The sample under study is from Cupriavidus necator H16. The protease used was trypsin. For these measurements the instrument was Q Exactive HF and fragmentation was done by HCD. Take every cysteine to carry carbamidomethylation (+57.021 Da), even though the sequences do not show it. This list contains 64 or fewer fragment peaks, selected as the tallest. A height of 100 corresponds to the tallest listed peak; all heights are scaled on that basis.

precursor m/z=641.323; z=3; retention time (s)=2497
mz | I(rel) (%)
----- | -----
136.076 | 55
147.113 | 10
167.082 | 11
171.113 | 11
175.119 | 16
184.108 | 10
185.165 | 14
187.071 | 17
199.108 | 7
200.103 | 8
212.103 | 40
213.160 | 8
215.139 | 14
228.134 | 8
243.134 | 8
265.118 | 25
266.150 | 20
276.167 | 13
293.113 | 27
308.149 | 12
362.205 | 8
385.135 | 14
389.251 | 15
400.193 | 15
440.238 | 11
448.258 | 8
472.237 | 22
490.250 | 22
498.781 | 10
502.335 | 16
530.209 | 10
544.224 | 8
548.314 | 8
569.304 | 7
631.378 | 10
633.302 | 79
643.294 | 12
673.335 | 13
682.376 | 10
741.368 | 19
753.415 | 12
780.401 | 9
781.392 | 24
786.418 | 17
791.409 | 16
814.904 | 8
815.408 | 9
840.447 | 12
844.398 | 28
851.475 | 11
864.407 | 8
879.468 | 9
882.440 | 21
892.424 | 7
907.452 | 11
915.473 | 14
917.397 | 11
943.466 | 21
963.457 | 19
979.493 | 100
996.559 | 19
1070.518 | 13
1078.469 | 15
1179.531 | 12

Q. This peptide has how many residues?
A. It has 17 residues.

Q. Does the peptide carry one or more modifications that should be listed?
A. Yes. Modification(s): oxidation on M5.

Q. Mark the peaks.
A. 147.113 = y1 +K, 448.258 = y4 +MGL, 781.392 = y7 +FGE, 882.440 = y8 +T, 979.493 = y9 +P, 490.250 = y9^2+, 633.302 = b5, 844.398 = b7 +PN, 943.466 = b8 +V, 472.237 = b8^2+, 673.335 = b12^2+, 569.304 = b5-CH4SO, 308.149 = b5-H2O^2+, 780.401 = b7-CH4SO, 879.468 = b8-CH4SO, 915.473 = a8

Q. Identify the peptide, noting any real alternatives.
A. RLESM[Oxidation]PNVPTFGEMGLK
Reliability: confident

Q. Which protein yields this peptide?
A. Probable extra-cytoplasmic solute receptor (H16_A0592, Q0KE31), residues 226 to 242.

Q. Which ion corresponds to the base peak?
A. The ion at m/z 979.493 is y9, corresponding to the last 9 residues (PTFGEMGLK), charge 1+.

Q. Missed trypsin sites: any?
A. 1 missed: after R1.